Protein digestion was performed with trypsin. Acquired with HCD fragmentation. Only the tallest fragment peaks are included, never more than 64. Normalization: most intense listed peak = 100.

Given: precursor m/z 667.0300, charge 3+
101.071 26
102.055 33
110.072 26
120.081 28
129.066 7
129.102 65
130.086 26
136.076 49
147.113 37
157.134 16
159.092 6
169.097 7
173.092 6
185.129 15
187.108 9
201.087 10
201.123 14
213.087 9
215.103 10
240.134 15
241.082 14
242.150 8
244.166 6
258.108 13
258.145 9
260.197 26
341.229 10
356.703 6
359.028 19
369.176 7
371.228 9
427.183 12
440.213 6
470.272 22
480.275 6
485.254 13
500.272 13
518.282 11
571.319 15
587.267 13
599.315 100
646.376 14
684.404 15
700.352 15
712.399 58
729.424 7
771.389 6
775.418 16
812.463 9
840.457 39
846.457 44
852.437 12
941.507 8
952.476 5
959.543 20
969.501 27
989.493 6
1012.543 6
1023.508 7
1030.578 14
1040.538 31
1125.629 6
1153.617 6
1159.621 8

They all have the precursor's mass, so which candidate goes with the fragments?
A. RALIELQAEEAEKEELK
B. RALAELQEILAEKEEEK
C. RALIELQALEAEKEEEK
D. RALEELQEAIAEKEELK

The peptide is RALEELQEAIAEKEELK (D).

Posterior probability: 0.99
Annotated peaks: 101.071 Imm-Q, 102.055 Imm-E, 129.102 y1-H2O, 130.086 y1-NH3, 147.113 y1, 157.134 internal-AL-CO, 173.092 internal-EA-CO, 185.129 internal-AL, 201.087 internal-EA, 240.134 internal-EK-H2O, 242.150 internal-LQ, 258.108 internal-QE, 258.145 internal-EK, 260.197 y2, 341.229 b3, 356.703 b6 2+, 371.228 y3-H2O, 470.272 b4, 480.275 y8 2+, 485.254 b8 2+, 500.272 y4-H2O, 518.282 y4, 571.319 a5, 599.315 b5, 646.376 y5, 684.404 a6, 712.399 b6, 775.418 y6, 812.463 a7, 840.457 b7, 846.457 y7, 941.507 a8, 952.476 b8-NH3, 959.543 y8, 969.501 b8, 1012.543 a9, 1023.508 b9-NH3, 1030.578 y9, 1040.538 b9, 1125.629 a10, 1153.617 b10, 1159.621 y10